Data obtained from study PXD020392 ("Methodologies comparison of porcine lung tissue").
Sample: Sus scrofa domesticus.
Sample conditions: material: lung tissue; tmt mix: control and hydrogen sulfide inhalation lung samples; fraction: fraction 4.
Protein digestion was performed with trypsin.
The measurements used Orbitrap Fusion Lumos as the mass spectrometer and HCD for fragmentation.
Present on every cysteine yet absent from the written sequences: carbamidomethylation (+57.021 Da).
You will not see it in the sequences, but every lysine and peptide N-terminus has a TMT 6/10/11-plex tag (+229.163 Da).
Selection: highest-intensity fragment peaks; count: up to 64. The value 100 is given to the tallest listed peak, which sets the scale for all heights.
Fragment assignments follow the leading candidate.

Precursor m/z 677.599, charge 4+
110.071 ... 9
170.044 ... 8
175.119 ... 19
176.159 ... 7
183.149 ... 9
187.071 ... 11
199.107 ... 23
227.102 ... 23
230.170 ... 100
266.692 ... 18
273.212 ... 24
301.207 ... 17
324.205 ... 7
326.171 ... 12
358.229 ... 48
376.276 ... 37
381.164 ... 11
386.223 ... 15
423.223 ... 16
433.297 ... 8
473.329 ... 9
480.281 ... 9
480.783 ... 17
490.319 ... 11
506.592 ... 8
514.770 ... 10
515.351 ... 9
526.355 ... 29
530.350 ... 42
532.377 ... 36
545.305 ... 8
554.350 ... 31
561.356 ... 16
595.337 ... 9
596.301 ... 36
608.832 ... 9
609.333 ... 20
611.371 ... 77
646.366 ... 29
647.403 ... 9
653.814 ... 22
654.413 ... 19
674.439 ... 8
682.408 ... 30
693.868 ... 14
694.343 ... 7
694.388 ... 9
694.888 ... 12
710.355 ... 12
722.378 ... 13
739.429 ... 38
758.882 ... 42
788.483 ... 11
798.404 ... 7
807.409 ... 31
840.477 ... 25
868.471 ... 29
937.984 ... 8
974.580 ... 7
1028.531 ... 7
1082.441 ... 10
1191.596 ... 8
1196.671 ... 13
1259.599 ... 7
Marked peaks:
* 175.119 = y1
* 532.377 = y2
* 266.692 = y2^2
* 647.403 = y3
* 324.205 = y3^2
* 1028.531 = y6
* 514.770 = y6^2
* 1191.596 = y7
* 596.301 = y7^2
* 653.814 = y8^2
* 710.355 = y9^2
* 758.882 = y10^2
* 807.409 = y11^2
* 301.207 = b1
* 358.229 = b2
* 554.350 = b4
* 611.371 = b5
* 682.408 = b6
* 739.429 = b7
* 868.471 = b8
* 515.351 = y2-NH3
* 798.404 = y11-H2O^2
* 273.212 = a1
* 526.355 = a4
* 654.413 = a6
* 840.477 = a8
* 187.071 = int. GE
* 199.107 = int. EP-CO
* 227.102 = int. EP
* 326.171 = int. PLD
* 423.223 = int. PPLD
* 110.071 = immonium H
* 230.170 = whole tag
What it could be:
#1 AGPVGAGEPEPPLDYHEDDKR (prob. 99%)
Chemical formula: C113[13C]8H185N29[15N]2O39
Calculated monoisotopic mass: 2706.3655 Da
Intensity explained: 68%
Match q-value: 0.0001